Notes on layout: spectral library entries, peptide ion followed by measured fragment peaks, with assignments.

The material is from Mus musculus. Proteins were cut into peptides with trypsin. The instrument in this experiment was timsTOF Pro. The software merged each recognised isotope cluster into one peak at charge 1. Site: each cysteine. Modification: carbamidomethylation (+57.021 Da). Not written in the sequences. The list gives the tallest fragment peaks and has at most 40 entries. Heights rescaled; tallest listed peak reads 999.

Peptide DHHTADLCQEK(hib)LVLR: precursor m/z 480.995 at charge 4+
[288.200, 65] <y2> | [357.749, 38] <y5++> | [387.270, 287] <y3> | [395.672, 33] <b7++> | [396.678, 35] |
[461.698, 46] | [462.191, 53] | [469.544, 42] | [477.245, 62] | [494.209, 38] |
[500.354, 999] <y4> | [582.228, 35] | [586.227, 32] | [605.368, 44] | [612.759, 291] |
[677.266, 85] <b6> | [688.801, 37] | [714.485, 564] <y5> | [790.347, 143] <b7> | [843.528, 163] <y6> |
[859.369, 75] | [950.375, 264] <b8> | [967.405, 73] | [1078.437, 360] <b9> | [1190.466, 213] |
[1207.478, 720] <b10> | [1224.505, 36] | [1225.502, 317] | [1386.566, 52] | [1393.615, 65] <a11> |
[1403.587, 162] <b11-H2O> | [1406.599, 54] | [1421.603, 122] <b11> | [1421.620, 279] | [1516.668, 73] <b12-H2O> |
[1534.694, 87] <b12> | [1614.710, 35] | [1902.942, 142] | [1917.834, 43] | [1920.979, 122]
Est. probability: 90%